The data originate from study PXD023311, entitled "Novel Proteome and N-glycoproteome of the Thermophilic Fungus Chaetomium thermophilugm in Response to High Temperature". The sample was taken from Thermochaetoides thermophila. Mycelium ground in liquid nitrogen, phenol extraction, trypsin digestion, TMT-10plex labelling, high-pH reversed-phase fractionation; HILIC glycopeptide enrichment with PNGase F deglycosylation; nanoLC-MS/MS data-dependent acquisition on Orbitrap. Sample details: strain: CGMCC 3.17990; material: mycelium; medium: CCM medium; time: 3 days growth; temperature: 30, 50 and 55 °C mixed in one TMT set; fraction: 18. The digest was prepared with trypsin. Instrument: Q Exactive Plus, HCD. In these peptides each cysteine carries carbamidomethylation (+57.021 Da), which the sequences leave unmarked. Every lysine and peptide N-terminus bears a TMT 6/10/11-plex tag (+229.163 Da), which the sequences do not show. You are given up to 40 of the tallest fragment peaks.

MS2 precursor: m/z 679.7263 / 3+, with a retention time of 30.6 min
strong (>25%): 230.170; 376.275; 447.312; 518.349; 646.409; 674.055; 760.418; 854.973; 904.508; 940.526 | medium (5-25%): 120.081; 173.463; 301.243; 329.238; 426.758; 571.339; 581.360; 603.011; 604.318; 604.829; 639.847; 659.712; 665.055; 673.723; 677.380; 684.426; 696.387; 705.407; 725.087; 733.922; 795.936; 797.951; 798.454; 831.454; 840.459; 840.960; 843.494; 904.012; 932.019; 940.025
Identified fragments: 230.170 -> intact tag; 301.243 -> a1; 329.238 -> b1; 376.275 -> y1; 447.312 -> y2; 518.349 -> y3; 571.339 -> b3; 646.409 -> y4; 673.723 -> precursor-H2O^3+; 674.055 -> precursor-NH3^3+; 677.380 -> y11^2+; 684.426 -> b4; 733.922 -> y12^2+; 797.951 -> y13^2+; 798.454 -> y13^2+ M+1; 854.973 -> y14^2+
Best hit: VNQIGTLTEAIQAAK with a sodium ion in place of a proton (+21.982 Da); the site is not settled
Confidence: highly likely, 90%
Other contenders: none in contention
Protein match: Enolase (CTHT_0067300, G0SGR6); Species: Chaetomium thermophilum